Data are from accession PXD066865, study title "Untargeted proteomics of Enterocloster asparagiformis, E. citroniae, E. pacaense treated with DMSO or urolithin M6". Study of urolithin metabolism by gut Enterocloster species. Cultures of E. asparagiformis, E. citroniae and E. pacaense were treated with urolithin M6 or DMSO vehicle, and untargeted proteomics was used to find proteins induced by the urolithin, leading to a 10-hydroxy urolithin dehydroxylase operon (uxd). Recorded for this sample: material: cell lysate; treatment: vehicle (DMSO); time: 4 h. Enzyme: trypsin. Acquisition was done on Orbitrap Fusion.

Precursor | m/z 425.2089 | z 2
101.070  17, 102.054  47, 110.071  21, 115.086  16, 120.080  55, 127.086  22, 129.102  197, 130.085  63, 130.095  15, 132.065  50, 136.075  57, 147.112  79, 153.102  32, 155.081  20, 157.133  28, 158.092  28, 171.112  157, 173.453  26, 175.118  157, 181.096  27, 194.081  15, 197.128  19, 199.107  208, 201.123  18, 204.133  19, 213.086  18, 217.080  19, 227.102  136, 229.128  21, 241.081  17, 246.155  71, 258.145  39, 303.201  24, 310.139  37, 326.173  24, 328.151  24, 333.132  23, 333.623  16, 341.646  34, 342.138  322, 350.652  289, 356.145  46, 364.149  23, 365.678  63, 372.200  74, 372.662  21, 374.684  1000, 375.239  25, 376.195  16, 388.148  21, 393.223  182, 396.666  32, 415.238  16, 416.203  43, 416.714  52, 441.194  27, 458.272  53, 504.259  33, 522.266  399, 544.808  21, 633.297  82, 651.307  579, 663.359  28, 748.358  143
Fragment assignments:
102.054 E immonium
120.080 F immonium
158.092 y1-NH3
171.112 a2
175.118 y1
181.096 b2-H2O
199.107 b2
227.102 internal PE
229.128 y2-NH3
246.155 y2
310.139 b3-H2O
328.151 b3
356.145 internal PEE
365.678 y6-H2O^2+
374.684 y6^2+
376.195 y3-NH3
393.223 y3
416.203 precursor-H2O^2+
504.259 y4-H2O
522.266 y4
633.297 y5-H2O
651.307 y5
748.358 y6
Sequence: TPEEFAR, probability 0.99
Modified residues: none
Chemical formula: C37H56N10O13
Error: +0.5 ppm
Share of listed intensity explained: 65%
Measured neutral mass: 848.403 Da
Stretches of unproven order: none